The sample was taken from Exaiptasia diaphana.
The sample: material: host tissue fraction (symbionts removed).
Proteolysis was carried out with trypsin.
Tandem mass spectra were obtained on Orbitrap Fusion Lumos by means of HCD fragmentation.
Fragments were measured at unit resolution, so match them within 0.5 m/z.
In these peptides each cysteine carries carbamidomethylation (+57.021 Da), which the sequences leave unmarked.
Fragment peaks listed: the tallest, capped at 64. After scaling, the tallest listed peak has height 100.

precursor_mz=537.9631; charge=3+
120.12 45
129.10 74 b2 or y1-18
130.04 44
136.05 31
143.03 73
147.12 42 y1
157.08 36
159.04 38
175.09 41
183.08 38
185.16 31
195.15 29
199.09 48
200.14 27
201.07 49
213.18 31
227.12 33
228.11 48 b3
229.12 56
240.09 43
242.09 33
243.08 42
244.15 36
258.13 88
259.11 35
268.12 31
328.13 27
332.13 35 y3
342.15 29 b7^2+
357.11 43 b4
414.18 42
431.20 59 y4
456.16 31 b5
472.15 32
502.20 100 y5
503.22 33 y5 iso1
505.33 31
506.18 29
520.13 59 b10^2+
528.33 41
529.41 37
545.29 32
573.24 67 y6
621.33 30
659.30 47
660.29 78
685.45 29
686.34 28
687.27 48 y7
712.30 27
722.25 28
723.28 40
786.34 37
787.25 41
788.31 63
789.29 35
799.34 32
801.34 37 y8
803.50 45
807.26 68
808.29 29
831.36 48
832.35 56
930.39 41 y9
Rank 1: GAVEVLLENNAAVNAK
Conf.: confident
PTMs: none
Chemical formula: C69H118N20O24
Theoretical neutral mass: 1610.8628 Da
Mass error: +2.9 ppm
Matched intensity: 27%
Backbone bonds with an ion: 11 of 15
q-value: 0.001
Stretches of unproven order: G1-V3, N14-A15